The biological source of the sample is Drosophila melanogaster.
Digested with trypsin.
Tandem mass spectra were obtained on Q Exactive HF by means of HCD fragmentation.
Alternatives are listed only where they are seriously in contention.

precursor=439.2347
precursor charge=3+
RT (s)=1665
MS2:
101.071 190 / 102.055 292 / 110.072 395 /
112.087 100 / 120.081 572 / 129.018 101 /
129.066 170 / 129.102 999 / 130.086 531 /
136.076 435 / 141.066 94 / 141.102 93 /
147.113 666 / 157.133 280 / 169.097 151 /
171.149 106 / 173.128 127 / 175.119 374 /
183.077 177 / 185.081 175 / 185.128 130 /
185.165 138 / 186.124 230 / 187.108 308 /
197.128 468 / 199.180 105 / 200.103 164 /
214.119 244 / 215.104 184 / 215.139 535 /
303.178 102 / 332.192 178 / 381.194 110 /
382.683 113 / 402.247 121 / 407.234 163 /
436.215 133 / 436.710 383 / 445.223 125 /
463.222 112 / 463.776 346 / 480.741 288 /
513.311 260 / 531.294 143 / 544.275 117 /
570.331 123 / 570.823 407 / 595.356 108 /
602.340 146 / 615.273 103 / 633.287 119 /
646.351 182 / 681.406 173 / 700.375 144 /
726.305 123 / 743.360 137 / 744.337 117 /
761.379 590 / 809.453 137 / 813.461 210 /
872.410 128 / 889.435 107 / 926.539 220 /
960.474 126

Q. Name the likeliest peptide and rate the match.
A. ELIAQN[+0.9840]DRLDK (prob. 0.99)

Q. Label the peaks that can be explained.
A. 101.071 [imm Q], 102.055 [a(1)], 112.087 [imm R-NH3], 129.102 [y(1)-H2O], 130.086 [y(1)-NH3], 147.113 [y(1)], 215.139 [a(2)], 381.194 [y(6)++], 436.215 [y(7)-H2O++], 436.710 [y(7)-NH3++], 445.223 [y(7)++], 480.741 [y(8)++], 513.311 [y(4)-H2O], 646.351 [y(5)], 761.379 [y(6)], 872.410 [y(7)-NH3], 889.435 [y(7)], 960.474 [y(8)]